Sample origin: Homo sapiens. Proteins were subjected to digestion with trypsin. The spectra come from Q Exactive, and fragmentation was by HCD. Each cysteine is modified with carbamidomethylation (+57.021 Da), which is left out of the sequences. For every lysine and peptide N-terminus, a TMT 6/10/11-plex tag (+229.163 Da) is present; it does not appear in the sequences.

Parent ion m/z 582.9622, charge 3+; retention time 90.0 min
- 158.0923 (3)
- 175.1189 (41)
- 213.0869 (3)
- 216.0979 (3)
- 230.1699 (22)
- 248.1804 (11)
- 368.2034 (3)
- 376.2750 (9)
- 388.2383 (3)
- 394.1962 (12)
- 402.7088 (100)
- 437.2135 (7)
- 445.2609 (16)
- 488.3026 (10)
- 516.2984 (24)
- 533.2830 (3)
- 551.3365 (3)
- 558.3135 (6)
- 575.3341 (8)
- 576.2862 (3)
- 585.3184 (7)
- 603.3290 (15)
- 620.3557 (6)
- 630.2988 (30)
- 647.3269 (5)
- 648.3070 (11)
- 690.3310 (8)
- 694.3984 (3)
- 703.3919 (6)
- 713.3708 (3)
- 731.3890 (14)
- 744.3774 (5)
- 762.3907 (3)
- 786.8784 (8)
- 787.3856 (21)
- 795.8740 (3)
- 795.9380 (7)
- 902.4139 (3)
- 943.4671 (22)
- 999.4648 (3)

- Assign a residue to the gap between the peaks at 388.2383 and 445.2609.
  They sit 57.0226 apart, and that matches glycine (G) (residue mass 57.0215).

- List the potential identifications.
  GTGASQPDPNRFDR - very strong, 99%

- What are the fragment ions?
  402.7088 y6^2+ | 175.1189 y1 | 630.2988 internal PNRFD | 516.2984 b4 | 943.4671 b8 | 230.1699 whole tag | 787.3856 y6-NH3 | 445.2609 b3 | 603.3290 b5 | 731.3890 b6 | 394.1962 y6-NH3^2+ | 488.3026 a4 | 690.3310 y5-NH3 | 575.3341 a5 | 786.8784 b13^2+ | 585.3184 b5-H2O | 437.2135 y3 | 703.3919 a6 | 647.3269 b11-NH3^2+ | 158.0923 y1-NH3 | 902.4139 y7-NH3 | 216.0979 internal SQ | 999.4648 y8-NH3 | 213.0869 internal PD | 713.3708 b6-H2O | 388.2383 b2 | 368.2034 internal PNR | 576.2862 y4-NH3

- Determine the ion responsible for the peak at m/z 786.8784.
  Peak m/z 786.8784 -> b13^2+: the first 13 residues (GTGASQPDPNRFD), charge 2+.

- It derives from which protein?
  Transient receptor potential cation channel subfamily V member 2 (TRPV2, Q9Y5S1), residues 63 to 76.

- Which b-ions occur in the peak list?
  b2, b3, b4, b5, b6, b8 and b13.